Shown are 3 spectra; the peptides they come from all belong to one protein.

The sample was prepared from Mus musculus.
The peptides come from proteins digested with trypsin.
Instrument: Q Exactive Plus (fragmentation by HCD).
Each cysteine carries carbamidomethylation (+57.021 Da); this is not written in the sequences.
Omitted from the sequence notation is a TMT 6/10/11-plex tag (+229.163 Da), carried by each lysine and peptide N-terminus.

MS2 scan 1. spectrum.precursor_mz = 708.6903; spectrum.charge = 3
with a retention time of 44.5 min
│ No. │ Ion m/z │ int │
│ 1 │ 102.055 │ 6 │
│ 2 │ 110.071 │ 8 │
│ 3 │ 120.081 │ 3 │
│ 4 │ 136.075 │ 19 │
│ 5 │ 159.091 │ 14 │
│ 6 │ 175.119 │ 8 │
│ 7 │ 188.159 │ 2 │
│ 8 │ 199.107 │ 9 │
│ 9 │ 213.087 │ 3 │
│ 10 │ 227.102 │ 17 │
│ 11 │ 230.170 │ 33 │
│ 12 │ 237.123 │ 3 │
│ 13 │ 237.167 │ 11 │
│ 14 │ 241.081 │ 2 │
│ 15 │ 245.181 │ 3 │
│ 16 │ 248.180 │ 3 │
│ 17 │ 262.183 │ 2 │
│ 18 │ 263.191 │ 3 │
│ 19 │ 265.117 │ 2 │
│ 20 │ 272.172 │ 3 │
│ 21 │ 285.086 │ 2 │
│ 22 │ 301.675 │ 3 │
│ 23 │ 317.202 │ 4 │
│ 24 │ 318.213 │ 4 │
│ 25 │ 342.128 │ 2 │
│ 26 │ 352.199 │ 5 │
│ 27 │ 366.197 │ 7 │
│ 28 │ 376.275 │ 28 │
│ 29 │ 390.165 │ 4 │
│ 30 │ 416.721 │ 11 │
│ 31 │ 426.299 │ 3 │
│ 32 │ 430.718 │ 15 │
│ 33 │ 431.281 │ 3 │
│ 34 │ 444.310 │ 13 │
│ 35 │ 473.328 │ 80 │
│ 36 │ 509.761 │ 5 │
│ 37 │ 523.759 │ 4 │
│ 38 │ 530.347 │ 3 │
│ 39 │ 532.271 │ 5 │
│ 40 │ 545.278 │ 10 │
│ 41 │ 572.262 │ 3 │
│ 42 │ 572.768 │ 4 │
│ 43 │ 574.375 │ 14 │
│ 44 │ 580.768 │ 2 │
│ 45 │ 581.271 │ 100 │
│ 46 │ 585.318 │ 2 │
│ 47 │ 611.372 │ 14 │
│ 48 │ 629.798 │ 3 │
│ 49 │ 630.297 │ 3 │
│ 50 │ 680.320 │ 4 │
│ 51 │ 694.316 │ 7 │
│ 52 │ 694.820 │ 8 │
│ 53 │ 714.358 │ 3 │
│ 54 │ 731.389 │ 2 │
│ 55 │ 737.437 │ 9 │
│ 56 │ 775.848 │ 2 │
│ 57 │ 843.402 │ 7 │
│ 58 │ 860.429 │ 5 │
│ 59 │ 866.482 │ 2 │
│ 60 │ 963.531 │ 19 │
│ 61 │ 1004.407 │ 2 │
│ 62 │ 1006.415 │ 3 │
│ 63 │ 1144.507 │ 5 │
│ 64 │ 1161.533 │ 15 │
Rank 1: SREEEWDPEYTPK
Posterior probability: 99%
Alternative assignments: -
Annotated peaks: y1 +K at 376.275, y2 +P at 473.328, y2++ at 237.167, y3 +T at 574.375, y4 +Y at 737.437, y5 +E at 866.482, y6 +P at 963.531, b1 +S at 317.202, b3++ +RE at 301.675, b4 +E at 731.389, b4++ at 366.197, b5 +E at 860.429, b5++ at 430.718, b6++ +W at 523.759, b7 +D at 1161.533, b7++ at 581.271, b8++ +P at 629.798, b9++ +E at 694.316, b10++ +Y at 775.848, b3-NH3 at 585.318, b4-NH3 at 714.358, b5-NH3 at 843.402, b7-NH3 at 1144.507, b7-H2O++ at 572.262, internal-TP at 199.107, internal-DP at 213.087, internal-PE at 227.102, internal-YT-CO at 237.123, internal-YT at 265.117, internal-DPE at 342.128, internal-PEY at 390.165, Imm-E at 102.055, Imm-Y at 136.075, Imm-W at 159.091, whole tag at 230.170, b7-H2O++ 13C at 572.768, b8++ 13C at 630.297, b9++ 13C at 694.820

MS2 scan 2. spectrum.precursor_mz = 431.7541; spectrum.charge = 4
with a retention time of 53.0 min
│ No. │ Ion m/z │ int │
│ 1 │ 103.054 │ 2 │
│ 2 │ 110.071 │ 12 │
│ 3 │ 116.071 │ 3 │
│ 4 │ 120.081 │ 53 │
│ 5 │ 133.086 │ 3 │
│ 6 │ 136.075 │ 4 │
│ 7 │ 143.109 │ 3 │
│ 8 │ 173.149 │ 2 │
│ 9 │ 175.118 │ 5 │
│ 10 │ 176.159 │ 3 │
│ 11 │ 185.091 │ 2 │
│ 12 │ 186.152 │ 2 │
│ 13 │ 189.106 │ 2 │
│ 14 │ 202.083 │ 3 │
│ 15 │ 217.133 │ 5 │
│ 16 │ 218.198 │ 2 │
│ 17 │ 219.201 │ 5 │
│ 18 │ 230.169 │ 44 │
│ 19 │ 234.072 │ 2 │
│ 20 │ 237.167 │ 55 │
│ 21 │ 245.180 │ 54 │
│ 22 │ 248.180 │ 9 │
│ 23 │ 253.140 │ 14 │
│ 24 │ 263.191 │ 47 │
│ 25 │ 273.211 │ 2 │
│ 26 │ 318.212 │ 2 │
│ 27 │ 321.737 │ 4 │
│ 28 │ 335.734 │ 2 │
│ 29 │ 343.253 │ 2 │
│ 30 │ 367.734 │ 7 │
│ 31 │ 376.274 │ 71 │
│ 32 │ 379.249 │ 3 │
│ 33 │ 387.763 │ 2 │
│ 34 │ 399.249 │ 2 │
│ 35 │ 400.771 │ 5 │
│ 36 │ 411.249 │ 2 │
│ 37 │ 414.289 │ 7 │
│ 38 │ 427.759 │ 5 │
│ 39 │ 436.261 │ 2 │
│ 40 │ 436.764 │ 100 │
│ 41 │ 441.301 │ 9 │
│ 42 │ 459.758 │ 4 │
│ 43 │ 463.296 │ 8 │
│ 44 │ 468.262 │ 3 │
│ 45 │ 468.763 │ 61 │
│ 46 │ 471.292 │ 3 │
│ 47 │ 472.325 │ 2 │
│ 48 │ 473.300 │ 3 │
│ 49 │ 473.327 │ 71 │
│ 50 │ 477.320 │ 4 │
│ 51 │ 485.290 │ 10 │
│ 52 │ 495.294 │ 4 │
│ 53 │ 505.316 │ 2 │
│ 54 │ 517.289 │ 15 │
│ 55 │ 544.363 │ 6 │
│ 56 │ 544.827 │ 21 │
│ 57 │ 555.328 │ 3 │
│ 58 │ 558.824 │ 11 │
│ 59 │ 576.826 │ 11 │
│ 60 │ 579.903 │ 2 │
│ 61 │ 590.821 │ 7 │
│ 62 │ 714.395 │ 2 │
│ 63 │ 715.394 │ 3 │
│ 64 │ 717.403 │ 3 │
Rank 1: M[Oxidation]KSDPFAPK
Posterior probability: 99%
Alternative assignments: -
Annotated peaks: y1 +K at 376.274, y2 +P at 473.327, y2++ at 237.167, y3 +A at 544.363, b2++ +M[Oxidation]K at 367.734, b3++ +S at 411.249, b4++ +D at 468.763, b5++ +P at 517.289, b6++ +F at 590.821, b4-H2O++ at 459.758, Imm-F at 120.081, whole tag at 230.169

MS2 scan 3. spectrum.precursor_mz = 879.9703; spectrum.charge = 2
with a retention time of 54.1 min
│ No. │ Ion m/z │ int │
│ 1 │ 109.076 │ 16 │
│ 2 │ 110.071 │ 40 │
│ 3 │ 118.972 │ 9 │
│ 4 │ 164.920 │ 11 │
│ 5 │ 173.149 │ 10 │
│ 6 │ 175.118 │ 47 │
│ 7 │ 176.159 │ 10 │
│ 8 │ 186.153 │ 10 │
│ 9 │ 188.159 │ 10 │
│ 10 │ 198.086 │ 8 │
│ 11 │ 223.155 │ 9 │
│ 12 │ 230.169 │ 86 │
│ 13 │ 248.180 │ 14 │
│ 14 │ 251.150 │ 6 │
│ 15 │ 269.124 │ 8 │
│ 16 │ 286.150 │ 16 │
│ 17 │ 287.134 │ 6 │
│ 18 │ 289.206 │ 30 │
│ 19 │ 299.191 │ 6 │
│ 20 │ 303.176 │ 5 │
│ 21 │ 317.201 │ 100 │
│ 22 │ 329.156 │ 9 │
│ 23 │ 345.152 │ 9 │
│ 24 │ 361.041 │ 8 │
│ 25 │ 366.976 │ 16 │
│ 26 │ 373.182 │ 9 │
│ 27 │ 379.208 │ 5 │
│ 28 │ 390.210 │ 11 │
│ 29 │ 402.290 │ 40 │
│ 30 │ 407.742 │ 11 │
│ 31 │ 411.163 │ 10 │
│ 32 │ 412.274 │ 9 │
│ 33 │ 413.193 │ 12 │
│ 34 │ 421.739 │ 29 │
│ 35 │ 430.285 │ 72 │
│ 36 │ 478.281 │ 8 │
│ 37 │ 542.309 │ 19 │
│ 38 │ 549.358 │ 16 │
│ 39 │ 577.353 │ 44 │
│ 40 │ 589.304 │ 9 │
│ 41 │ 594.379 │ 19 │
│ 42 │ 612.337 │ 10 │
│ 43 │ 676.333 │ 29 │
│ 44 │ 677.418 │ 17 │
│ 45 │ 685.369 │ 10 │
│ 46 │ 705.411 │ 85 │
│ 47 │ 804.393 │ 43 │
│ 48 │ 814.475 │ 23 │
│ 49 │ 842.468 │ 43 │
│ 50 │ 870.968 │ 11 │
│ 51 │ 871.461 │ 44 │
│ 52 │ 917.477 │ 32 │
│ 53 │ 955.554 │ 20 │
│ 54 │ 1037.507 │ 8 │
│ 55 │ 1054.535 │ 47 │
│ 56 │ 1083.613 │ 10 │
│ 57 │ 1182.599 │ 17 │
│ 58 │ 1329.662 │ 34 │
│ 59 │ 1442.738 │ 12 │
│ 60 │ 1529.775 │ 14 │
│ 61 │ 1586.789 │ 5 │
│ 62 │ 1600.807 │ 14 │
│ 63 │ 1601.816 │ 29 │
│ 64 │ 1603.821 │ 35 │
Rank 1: SIFQHIQSAQSQR
Posterior probability: 99%
Alternative assignments: -
Annotated peaks: y1 +R at 175.118, y2 +Q at 303.176, y3 +S at 390.210, y5 +AQ at 589.304, y6 +S at 676.333, y7 +Q at 804.393, y8 +I at 917.477, y9 +H at 1054.535, y10 +Q at 1182.599, y11 +F at 1329.662, y12 +I at 1442.738, b1 +S at 317.201, b2 +I at 430.285, b3 +F at 577.353, b4 +Q at 705.411, b5 +H at 842.468, b6 +I at 955.554, b6++ at 478.281, b7 +Q at 1083.613, b7++ at 542.309, b10++ +SAQ at 685.369, y2-NH3 at 286.150, y3-NH3 at 373.182, y9-NH3 at 1037.507, b2-H2O at 412.274, b9-H2O++ at 612.337, a1 at 289.206, a2 at 402.290, a3 at 549.358, a4 at 677.418, a5 at 814.475, precursor-H2O++ at 870.968, precursor-NH3++ at 871.461, internal-HI-CO at 223.155, internal-HI at 251.150, internal-QSA-H2O at 269.124, internal-QSA at 287.134, internal-QHI at 379.208, internal-FQH at 413.193, Imm-H at 110.071, whole tag at 230.169

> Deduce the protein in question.
Thyroid hormone receptor-associated protein 3 (Thrap3, Q569Z6).

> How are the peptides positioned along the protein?
MKSDPFAPK (385-393), SIFQHIQSAQSQR (606-618), SREEEWDPEYTPK (860-872).

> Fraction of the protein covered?
They account for 35 of the protein's 951 residues (4%).